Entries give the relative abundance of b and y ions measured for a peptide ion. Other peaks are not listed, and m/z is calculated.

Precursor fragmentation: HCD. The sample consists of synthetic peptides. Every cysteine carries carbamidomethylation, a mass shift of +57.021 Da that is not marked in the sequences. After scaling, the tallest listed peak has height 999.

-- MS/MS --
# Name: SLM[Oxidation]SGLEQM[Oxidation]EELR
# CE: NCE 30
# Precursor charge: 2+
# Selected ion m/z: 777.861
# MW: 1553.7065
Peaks
175.119/253 (y1)
201.123/369 (b2)
288.203/279 (y2)
348.159/281 (b3)
417.246/183 (y3)
435.191/66 (b4)
492.212/104 (b5)
546.288/206 (y4)
604.285/34 (y10^2+)
605.296/96 (b6)
677.802/478 (y11^2+)
693.324/329 (y5)
734.339/90 (b7)
734.345/90 (y12^2+)
821.382/609 (y6)
950.425/981 (y7)
1063.509/306 (y8)
1120.530/648 (y9)
1207.562/999 (y10)
1354.598/172 (y11)

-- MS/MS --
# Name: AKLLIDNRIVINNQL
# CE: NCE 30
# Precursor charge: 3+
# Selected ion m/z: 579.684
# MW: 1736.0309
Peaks
132.102/270 (y1)
200.139/353 (b2)
260.160/49 (y2)
313.223/167 (b3)
374.203/24 (y3)
426.307/127 (b4)
462.785/195 (b8^2+)
519.327/378 (b9^2+)
539.392/69 (b5)
568.861/999 (b10^2+)
601.330/9 (y5)
625.403/396 (b11^2+)
654.419/79 (b6)
682.425/413 (b12^2+)
739.446/164 (b13^2+)
803.475/59 (b14^2+)
924.562/19 (b8)
1037.647/30 (b9)
1136.715/80 (b10)
1249.799/36 (b11)
1363.842/10 (b12)
1477.885/7 (b13)

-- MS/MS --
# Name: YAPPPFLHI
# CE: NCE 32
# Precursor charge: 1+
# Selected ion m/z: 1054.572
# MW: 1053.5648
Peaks
235.108/13 (b2)
269.161/127 (y2)
332.160/19 (b3)
382.245/42 (y3)
429.213/31 (b4)
529.313/15 (y4)
626.366/151 (y5)
723.419/430 (y6)
786.419/31 (b7)
820.472/999 (y7)
891.509/20 (y8)
923.477/31 (b8)